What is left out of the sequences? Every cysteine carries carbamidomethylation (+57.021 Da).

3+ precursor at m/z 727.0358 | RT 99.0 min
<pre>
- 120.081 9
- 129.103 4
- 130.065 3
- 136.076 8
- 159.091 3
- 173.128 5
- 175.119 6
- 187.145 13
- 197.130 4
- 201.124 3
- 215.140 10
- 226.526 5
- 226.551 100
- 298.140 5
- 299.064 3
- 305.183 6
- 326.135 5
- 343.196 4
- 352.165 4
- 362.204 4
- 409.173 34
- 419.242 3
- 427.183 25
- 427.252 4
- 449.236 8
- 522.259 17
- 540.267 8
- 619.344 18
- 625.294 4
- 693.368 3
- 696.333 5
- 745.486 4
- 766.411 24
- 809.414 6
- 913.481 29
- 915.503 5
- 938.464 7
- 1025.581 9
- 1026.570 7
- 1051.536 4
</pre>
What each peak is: 175.119 [y1] | 625.294 [y5] | 696.333 [y6] | 809.414 [y7] | 938.464 [y8] | 1051.536 [y9] | 136.076 [imm(Y)] | 159.091 [imm(W)]
Proposed peptide: WAESAEVIEIIELAYESAR, probability 90%
Calculated monoisotopic mass: 2178.0845 Da
Error: +0.5 ppm
Bonds covered: 6 of 18
Neutral mass: 2178.086 Da

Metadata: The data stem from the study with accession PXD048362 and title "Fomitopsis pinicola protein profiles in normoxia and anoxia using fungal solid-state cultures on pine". Sampled organism(s): Fomitopsis pinicola. Protease: trypsin. Run on Orbitrap Exploris 480.